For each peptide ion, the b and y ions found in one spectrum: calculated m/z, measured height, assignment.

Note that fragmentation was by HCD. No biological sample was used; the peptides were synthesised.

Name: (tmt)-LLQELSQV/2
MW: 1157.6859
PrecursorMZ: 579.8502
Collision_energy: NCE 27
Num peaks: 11
118.0863 4 y1
246.1448 26 y2
333.1768 20 y3
343.2543 3 b1
446.2609 3 y4
456.3383 8 b2
584.3969 21 b3
713.4395 100 b4
826.5236 82 b5
913.5556 53 b6
1041.6141 9 b7

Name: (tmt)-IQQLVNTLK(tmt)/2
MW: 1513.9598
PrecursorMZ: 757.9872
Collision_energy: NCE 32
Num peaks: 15
343.2543 100 b1
376.2757 100 y1
471.3128 60 b2
489.3598 40 y2
590.4075 20 y3
599.3714 60 b3
704.4504 80 y4
712.4555 60 b4
803.5188 60 y5
811.5239 60 b5
916.6029 40 y6
925.5668 20 b6
1026.6145 20 b7
1044.6615 20 y7
1172.7201 40 y8

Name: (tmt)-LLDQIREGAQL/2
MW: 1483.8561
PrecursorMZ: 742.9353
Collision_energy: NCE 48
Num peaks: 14
132.1019 11 y1
260.1605 5 y2
343.2543 100 b1
456.3383 37 b2
484.8082 3 b6++
571.3653 99 b3
577.8402 1 b8++
673.3628 13 y6
699.4238 50 b4
786.4468 3 y7
812.5079 9 b5
914.5054 22 y8
1029.5323 9 y9
1142.6165 6 y10

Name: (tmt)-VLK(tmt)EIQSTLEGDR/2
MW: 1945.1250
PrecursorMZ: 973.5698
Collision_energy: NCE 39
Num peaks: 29
175.1190 100 y1
290.1459 3 y2
329.2386 61 b1
347.1674 59 y3
442.3227 24 b2
476.2100 9 y4
585.3865 21 b6++
589.2940 7 y5
628.9026 12 b7++
679.4264 14 b8++
690.3417 7 y6
735.9684 5 b9++
752.9120 5 y11++
777.3737 13 y7
799.5806 15 b3
800.4897 8 b10++
809.4541 12 y12++
886.5139 10 b12++
905.4323 8 y8
928.6232 22 b4
1018.5164 16 y9
1041.7073 7 b5
1147.5590 10 y10
1169.7659 6 b6
1256.7979 4 b7
1504.8169 5 y11
1599.9722 2 b10
1617.9009 6 y12
1772.0206 3 b12